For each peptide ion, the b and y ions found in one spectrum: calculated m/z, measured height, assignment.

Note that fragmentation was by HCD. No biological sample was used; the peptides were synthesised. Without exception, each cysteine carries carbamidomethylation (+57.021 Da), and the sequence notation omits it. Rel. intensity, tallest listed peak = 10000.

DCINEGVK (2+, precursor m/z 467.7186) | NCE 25
[819.403,64] y7
[788.324,175] b7
[689.256,62] b6
[659.372,10000] y6
[632.234,146] b5
[546.288,5952] y5
[503.192,74] b4
[432.245,573] y4
[410.205,1465] y7^2
[389.149,349] b3
[303.203,778] y3
[276.065,5420] b2
[246.181,142] y2
[147.113,980] y1

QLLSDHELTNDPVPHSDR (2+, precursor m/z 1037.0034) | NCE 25
[1516.714,1052] y13
[1462.717,1628] b13
[1379.655,1083] y12
[1266.596,3721] b11
[1250.612,2200] y11
[1137.528,1550] y10
[1036.481,761] y9
[936.479,955] b8
[922.438,732] y8
[916.432,1465] y16^2
[859.890,490] y15^2
[807.411,10000] y7
[758.861,1282] y13^2
[694.352,740] b6
[611.290,5923] y5
[377.178,569] y3
[175.119,1825] y1

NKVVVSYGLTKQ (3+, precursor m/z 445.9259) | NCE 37
[796.420,567] y7
[790.446,468] b7
[709.388,753] y6
[627.382,1757] b6
[547.316,1227] y10^2
[546.325,4624] y5
[540.350,1392] b5
[489.303,973] y4
[441.282,5586] b4
[376.219,3704] y3
[342.214,3657] b3
[275.171,4546] y2
[243.145,2465] b2
[147.076,10000] y1

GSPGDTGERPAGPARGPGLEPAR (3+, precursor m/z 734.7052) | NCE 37
[1014.498,2215] b22^2
[981.001,476] y20^2
[978.980,522] b21^2
[930.453,5855] b20^2
[865.932,983] b19^2
[857.375,1237] b9
[809.390,510] b18^2
[796.431,4794] y8
[739.410,2900] y7
[732.353,327] b16^2
[703.842,1985] b15^2
[673.370,9452] y14^2
[642.357,1091] y6
[624.844,472] y13^2
[589.325,934] y12^2
[585.336,661] y5
[560.815,763] y11^2
[476.770,537] y9^2
[472.251,685] y4
[398.719,453] y8^2
[370.208,1072] y7^2
[343.209,10000] y3
[242.114,241] b3
[175.119,8533] y1
[145.061,821] b2